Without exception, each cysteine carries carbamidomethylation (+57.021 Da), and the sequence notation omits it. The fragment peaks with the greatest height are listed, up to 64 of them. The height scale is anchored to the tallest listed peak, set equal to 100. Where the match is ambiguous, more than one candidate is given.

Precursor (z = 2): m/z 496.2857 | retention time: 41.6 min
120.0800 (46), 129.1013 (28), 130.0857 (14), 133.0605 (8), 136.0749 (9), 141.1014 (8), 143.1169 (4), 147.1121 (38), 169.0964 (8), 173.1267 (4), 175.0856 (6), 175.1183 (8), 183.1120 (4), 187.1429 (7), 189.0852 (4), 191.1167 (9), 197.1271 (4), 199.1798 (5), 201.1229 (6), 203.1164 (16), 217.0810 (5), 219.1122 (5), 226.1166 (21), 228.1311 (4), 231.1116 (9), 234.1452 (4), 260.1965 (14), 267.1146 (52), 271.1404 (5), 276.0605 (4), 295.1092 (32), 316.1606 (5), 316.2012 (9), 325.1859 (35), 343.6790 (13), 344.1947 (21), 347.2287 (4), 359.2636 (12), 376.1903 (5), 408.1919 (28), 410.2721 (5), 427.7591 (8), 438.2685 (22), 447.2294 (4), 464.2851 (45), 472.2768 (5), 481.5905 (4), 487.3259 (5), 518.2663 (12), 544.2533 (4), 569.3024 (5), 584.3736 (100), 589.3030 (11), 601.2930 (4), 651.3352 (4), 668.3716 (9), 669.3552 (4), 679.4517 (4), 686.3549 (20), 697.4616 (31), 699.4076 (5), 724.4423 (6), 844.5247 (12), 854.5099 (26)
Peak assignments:
* 147.11 = y1
* 260.20 = y2
* 359.26 = y3
* 487.33 = y4
* 584.37 = y5
* 697.46 = y6
* 844.52 = y7
* 295.11 = b2
* 408.19 = b3
* 129.10 = y1-H2O
* 130.09 = y1-NH3
* 231.11 = b2-CH4SO
* 344.19 = b3-CH4SO
* 569.30 = b5-CH4SO
* 668.37 = b6-CH4SO
* 267.11 = a2
* 464.29 = parent-CH4SO²⁺
* 226.12 = internal-PQ
* 228.13 = internal-QV
* 325.19 = internal-PQV
* 438.27 = internal-LPQV
* 120.08 = imm. F
Leading candidate: M(+15.99)FLPQVIK
Certainty: high
Elemental formula: C47H78N10O11S; Calculated monoisotopic mass: 990.5572 Da; Matched intensity: 66%; Bond coverage: 7 of 7; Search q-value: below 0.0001; Protein's organism: Caenorhabditis elegans; Precursor neutral mass: 990.557 Da

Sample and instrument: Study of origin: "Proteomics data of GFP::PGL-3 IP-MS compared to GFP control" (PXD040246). The sample originates from Caenorhabditis elegans. The sample: material: embryos; treatment: heat stress (26 °C); extract: GFP-Trap immunoprecipitation. Peptides were produced with trypsin as the protease. Instrument: Orbitrap Exploris 480 (fragmentation by HCD).